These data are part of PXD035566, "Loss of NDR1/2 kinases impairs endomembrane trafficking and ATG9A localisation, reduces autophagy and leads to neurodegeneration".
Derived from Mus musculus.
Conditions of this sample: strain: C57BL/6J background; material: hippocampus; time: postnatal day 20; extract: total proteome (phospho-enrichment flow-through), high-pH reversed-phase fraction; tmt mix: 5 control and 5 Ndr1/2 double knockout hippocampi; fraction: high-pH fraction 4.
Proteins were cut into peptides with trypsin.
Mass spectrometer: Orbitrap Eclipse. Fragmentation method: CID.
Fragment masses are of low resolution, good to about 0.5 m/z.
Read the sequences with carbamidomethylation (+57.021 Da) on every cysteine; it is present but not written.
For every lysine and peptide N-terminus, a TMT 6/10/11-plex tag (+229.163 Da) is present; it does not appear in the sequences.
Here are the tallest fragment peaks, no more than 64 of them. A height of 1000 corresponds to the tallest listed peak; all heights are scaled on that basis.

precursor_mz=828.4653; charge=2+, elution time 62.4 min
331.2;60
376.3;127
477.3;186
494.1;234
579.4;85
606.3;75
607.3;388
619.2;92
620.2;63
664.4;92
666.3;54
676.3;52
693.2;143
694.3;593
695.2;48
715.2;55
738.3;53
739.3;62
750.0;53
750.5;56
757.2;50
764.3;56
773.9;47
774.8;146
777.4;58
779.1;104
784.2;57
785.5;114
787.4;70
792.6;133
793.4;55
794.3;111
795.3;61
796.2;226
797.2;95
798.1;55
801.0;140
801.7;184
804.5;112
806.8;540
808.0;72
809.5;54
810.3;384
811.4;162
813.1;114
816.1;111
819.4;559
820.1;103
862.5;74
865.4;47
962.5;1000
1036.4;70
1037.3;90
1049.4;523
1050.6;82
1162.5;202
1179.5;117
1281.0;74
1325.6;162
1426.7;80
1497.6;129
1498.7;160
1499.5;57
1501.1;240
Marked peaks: y1 +K (376.3), y2 +T (477.3), y3 +E (606.3), y4 +S (693.2), y5 +T (794.3), y6 +A (865.4), y7 +P (962.5), y8 +S (1049.4), y9 +L (1162.5), y10 +Y (1325.6), b1 +T (331.2), b2 +Y (494.1), b3 +L (607.3), b4 +S (694.3), b6 +PA (862.5), b9 +TSE (1179.5), y5-NH3 (777.4), a3 (579.4), a4 (666.3), precursor-H2O²⁺ (819.4), b4 M+1 (695.2), y5 M+1 (795.3)
First choice: TYLSPATSETK (prob. 0.99)
Theoretical neutral mass: 1654.9183 Da
Intensity explained: 51%
Taxon: Mus musculus